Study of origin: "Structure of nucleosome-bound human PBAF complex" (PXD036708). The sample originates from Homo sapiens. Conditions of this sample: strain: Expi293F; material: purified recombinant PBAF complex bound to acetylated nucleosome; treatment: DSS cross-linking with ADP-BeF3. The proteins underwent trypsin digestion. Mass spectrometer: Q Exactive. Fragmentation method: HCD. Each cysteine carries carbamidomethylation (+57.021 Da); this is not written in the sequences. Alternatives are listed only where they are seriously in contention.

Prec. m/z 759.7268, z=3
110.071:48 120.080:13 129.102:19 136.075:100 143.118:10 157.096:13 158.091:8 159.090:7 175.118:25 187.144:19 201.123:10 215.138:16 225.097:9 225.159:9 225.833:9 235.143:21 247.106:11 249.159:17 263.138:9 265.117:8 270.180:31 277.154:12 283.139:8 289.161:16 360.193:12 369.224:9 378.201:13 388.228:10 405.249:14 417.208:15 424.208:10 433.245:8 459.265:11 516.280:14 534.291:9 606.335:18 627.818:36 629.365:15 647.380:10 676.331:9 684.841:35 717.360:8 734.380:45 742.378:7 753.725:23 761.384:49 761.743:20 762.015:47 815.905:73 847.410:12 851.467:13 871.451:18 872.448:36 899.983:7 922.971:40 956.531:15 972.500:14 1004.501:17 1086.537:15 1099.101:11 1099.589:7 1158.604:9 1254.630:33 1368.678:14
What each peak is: 110.071 imm H, 120.080 imm F, 129.102 a2, 136.075 imm Y, 157.096 b2, 158.091 y1-NH3, 175.118 y1, 187.144 internal TI-CO, 215.138 internal TI, 235.143 internal YV-CO, 247.106 internal YT-H2O, 249.159 internal LY-CO, 263.138 internal YV, 265.117 internal YT, 270.180 b3, 277.154 internal LY, 283.139 internal NPA, 289.161 y3, 360.193 internal LYT-H2O, 378.201 internal LYT, 388.228 y4, 405.249 a4, 433.245 b4, 459.265 y5, 516.280 b5-H2O, 534.291 b5, 606.335 y6, 627.818 y12^2+, 629.365 b6-H2O, 647.380 b6, 676.331 y13-NH3^2+, 684.841 y13^2+, 717.360 y7-NH3, 753.725 parent-H2O^3+, 815.905 y15^2+, 871.451 y8, 872.448 y16^2+, 922.971 y17^2+, 972.500 y9, 1004.501 y18^2+, 1086.537 y10, 1254.630 y12, 1368.678 y13
Proposed sequence: VGLYTIYVNPANTHQFAVGGR
Confidence in the match: 99%
Modified residues: none
Intensity explained: 73%
Cleavages seen: 15 of 20
From protein: DDB1- and CUL4-associated factor 8 (DCAF8, Q5TAQ9)
Residues: 332-352
Species: Homo sapiens
Observed mass: 2276.159 Da